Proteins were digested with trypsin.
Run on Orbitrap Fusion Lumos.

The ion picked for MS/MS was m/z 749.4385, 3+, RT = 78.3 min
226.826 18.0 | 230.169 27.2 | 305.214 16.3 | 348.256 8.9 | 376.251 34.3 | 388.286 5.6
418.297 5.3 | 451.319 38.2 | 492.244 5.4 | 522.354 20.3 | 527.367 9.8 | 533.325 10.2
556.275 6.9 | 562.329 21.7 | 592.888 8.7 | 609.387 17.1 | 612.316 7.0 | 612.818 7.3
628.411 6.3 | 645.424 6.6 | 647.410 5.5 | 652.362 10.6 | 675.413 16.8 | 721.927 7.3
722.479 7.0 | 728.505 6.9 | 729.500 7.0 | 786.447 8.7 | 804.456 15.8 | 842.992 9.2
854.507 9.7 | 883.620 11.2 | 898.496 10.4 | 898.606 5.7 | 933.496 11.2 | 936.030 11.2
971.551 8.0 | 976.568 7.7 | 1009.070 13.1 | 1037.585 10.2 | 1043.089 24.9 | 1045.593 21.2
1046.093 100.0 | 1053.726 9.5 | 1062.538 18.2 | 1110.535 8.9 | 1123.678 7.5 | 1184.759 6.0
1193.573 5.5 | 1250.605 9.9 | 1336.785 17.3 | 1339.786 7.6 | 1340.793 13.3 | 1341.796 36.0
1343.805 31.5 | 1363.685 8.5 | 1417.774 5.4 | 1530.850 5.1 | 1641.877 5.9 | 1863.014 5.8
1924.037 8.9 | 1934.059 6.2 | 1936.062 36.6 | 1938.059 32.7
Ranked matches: {"(tmtpro)-AWLEEEMGIK(tmtpro)K(tmtpro)": "secure"}
Modified residues: a TMTpro tag on the N-terminus, a TMTpro tag on K10 and a TMTpro tag on K11 | Chemical formula: C84[13C]21H171N17[15N]6O27S | Calculated monoisotopic mass: 2245.2962 Da | Error: -1.1 ppm | Bonds covered: 10 of 10 | Residues the ladder does not order: none
Matched peaks: 305.214 [intact tag], 348.256 [a1], 376.251 [b1], 451.319 [y1], 527.367 [y4 2+], 562.329 [b2], 592.888 [y5 2+], 675.413 [b3], 721.927 [y7 2+], 786.447 [y8 2+], 804.456 [b4], 842.992 [y9 2+], 883.620 [y2], 898.496 [b10 2+], 933.496 [b5], 936.030 [y10 2+], 1053.726 [y4], 1062.538 [b6], 1184.759 [y5], 1193.573 [b7], 1250.605 [b8], 1363.685 [b9]
Likely co-fragmented peptide: (tmtpro)-AVGLPEIQVIR, charge 2, m/z 749.97; its peaks: 628.411 [y5], 645.424 [b4], 854.507 [y7], 1123.678 [y10]